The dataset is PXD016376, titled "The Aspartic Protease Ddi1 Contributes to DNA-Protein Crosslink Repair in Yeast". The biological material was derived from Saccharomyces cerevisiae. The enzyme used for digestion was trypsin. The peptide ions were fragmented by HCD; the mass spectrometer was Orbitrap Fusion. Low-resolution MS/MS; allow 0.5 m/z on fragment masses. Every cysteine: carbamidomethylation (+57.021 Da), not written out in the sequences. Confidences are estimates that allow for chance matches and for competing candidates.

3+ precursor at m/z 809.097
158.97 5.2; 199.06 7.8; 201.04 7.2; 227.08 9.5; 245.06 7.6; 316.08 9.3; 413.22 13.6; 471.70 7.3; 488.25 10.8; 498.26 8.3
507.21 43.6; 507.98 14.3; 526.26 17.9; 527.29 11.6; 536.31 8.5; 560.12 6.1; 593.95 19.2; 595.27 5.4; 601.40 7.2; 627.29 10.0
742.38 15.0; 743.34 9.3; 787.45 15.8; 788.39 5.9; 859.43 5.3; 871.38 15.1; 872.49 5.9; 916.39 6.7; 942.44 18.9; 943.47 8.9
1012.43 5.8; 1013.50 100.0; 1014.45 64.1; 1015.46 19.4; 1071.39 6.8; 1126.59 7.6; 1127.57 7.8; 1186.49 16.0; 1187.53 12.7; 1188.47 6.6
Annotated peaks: y3^2+ +FVK[Label:13C(6)15N(2)] 201.04 | y4 +S 488.25 | y4^2+ 245.06 | y5 +L 601.40 | y6 +W 787.45 | y7 +E 916.39 | y8 +P 1013.50 | y8^2+ 507.21 | y9 +I 1126.59 | b3 +R[Label:13C(6)15N(4)]VF 413.22 | b4 +I 526.26 | b5 +T 627.29 | b7 +DE 871.38 | b8 +A 942.44 | b8^2+ 471.70 | b9 +E 1071.39 | b9^2+ 536.31 | b10 +D 1186.49 | b10^2+ 593.95 | a4 498.26 | b6 or y12^2+ 742.38 | Imm-W 158.97 | y6 iso1 788.39 | b7 iso1 872.49 | b8 iso1 943.47 | y8 iso1 1014.45 | b10 iso1 1187.53
Assignment: R[Label:13C(6)15N(4)]VFITDEAEDLIPEWLSFVK[Label:13C(6)15N(2)] - confident, 99%
Explained intensity: 80%; Bond coverage: 14 of 19; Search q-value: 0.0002; Observed mass: 2424.269 Da; Order not shown by the fragments: R1-F3, D6-E7, F18-K20